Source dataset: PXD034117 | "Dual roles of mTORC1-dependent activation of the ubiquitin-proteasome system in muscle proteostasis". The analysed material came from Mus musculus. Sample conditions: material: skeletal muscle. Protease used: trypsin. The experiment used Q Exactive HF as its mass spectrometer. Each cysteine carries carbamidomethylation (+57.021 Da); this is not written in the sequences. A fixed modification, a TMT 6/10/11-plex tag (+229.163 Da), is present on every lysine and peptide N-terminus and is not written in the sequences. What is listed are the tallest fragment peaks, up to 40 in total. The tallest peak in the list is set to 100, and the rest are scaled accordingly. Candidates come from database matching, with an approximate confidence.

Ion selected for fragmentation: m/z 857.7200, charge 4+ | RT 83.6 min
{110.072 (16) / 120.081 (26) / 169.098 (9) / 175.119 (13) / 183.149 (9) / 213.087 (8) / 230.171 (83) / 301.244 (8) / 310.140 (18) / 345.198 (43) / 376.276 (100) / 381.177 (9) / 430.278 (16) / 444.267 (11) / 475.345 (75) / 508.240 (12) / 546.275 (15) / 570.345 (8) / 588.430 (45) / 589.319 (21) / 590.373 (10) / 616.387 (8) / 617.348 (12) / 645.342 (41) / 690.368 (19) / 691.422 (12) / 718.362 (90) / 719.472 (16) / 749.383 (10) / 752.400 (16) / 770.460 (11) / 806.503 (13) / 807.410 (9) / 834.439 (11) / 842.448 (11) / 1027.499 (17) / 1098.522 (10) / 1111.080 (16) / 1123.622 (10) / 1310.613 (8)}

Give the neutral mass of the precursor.
Computed: 3426.851 Da. Method: (m/z − 1.00728) × 4.

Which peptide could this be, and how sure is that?
DPFEPPDAPDKPIVEDVTSNSMLVK (very strong, 99%)

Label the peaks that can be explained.
| m/z | ion |
|---|---|
| 376.276 | y1 |
| 718.362 | b4 |
| 230.171 | cleaved tag |
| 475.345 | y2 |
| 588.430 | y3 |
| 345.198 | b1 |
| 120.081 | immonium F |
| 589.319 | b3 |
| 690.368 | a4 |
| 310.140 | int. PPD |
| 1027.499 | b7 |
| 719.472 | y4 |
| 1111.080 | b16++ |
| 806.503 | y5 |
| 834.439 | b11++ |
| 169.098 | int. AP |
| 381.177 | int. PPDA |
| 570.345 | int. PDK |
| 1310.613 | b10 |
| 213.087 | int. PD |

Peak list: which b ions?
b1, b3, b4, b7, b10, b11 and b16.

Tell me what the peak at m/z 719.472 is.
m/z 719.472 is labelled y4, which refers to the last 4 residues (MLVK), charge 1+.

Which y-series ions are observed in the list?
y1, y2, y3, y4 and y5.

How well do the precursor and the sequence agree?
+9.0 ppm, based on a calculated m/z of 857.7123.